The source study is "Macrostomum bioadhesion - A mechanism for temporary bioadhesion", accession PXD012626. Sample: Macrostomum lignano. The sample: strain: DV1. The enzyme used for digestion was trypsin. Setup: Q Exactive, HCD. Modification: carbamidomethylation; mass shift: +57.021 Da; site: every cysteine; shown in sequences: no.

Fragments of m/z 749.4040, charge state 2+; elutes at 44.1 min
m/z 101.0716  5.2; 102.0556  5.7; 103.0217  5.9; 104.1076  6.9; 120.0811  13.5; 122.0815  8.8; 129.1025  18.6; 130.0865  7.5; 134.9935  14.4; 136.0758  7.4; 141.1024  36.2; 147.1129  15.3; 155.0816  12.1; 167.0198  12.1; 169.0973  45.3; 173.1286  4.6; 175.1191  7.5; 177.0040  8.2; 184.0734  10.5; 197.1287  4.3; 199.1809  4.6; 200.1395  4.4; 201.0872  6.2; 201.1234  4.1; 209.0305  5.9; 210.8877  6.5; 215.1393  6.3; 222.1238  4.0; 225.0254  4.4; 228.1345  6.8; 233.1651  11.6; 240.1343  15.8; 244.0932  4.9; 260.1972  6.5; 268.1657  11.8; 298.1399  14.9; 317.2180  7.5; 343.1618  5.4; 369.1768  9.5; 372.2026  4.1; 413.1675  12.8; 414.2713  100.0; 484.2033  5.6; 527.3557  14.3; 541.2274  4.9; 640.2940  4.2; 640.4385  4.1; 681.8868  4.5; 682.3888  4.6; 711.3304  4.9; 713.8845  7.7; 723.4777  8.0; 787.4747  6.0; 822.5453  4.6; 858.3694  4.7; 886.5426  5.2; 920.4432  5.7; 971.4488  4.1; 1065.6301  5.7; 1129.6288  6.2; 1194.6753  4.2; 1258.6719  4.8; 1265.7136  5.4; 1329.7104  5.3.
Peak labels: y4+ at 414.2713 | b2+ at 169.0973 | a2+ at 141.1024 | y1-H2O+ at 129.1025 | b3+ at 240.1343 | y1+ at 147.1129 | int. PAE at 298.1399 | y5+ at 527.3557 | int. PAED at 413.1675 | int. PG at 155.0816 | int. LPG at 268.1657 | b4+ at 369.1768 | y7-CH4SO+ at 723.4777 | y13++ at 713.8845 | y3+ at 317.2180 | y1-NH3+ at 130.0865 | int. QV at 228.1345 | y2+ at 260.1972 | y10+ at 1129.6288 | int. AE at 201.0872 | y7+ at 787.4747 | y10-CH4SO+ at 1065.6301 | immonium E at 102.0556 | b5+ at 484.2033 | y12-CH4SO+ at 1265.7136 | int. DQV at 343.1618 | y12+ at 1329.7104 | immonium Q at 101.0716 | y8+ at 886.5426 | b7+ at 711.3304 | int. DQ at 244.0932 | int. PAEDQ at 541.2274 | y11+ at 1258.6719 | b8+ at 858.3694 | y8-CH4SO+ at 822.5453 | y13-CH4SO++ M+1 at 682.3888 | y13-CH4SO++ at 681.8868 | int. QV-CO at 200.1395 | int. PAEDQV at 640.2940 | y11-CH4SO+ at 1194.6753 | y6+ at 640.4385 | b9+ at 971.4488 | b3-H2O+ at 222.1238
ID: APAEDQVM(+15.99)ILPGLK, 0.99
Mods: oxidation on M8
Elemental formula: C66H112N16O21S
Calculated mass: 1496.7909 Da
Precursor mass error: +1.7 ppm
Bonds covered: 13 of 13
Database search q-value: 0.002
Neutral mass: 1496.793 Da
Residues the ladder does not order: none